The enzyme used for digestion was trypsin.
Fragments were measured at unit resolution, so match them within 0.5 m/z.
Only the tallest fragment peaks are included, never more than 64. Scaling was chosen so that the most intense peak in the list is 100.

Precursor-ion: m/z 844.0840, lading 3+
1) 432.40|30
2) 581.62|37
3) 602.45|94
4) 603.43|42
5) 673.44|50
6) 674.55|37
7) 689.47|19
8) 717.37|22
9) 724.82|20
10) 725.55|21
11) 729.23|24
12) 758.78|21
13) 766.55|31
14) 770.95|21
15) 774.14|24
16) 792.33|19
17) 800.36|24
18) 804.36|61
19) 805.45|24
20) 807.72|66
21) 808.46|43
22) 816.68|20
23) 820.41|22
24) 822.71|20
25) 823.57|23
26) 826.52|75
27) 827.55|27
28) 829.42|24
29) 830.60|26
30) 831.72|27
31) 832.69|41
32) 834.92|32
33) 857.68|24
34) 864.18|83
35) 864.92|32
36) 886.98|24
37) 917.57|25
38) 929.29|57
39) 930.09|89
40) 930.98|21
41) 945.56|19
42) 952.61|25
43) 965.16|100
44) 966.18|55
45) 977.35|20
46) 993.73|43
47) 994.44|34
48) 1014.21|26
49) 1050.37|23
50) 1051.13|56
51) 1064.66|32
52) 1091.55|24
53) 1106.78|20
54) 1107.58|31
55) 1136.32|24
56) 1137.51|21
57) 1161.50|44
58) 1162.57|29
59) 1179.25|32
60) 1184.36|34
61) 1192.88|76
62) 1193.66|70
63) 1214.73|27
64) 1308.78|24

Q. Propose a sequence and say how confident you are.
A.
1. FPDATANPYLAFSAM(ox)LMAGLDGIK (very high, 99%)

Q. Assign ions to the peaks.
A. 432.40 (y4+) | 602.45 (y6+) | 673.44 (y7+) | 689.47 (b13-H2O++ or a7+) | 717.37 (b7+) | 804.36 (y8+) | 805.45 (y8+ isotope) | 807.72 (b15++) | 864.18 (b16++) | 917.57 (y9+) | 977.35 (b9+) | 993.73 (b19++) | 1050.37 (b20++ or y20++) | 1064.66 (y10+) | 1107.58 (b21++) | 1136.32 (b22++) | 1161.50 (b11+) | 1162.57 (b11+ isotope) | 1192.88 (b23++) | 1308.78 (b12+)

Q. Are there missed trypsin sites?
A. There are none.

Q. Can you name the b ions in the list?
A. b7, b9, b11, b12, b15, b16, b19, b21, b22 and b23.

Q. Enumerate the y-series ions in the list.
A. y4, y6, y7, y8, y9 and y10.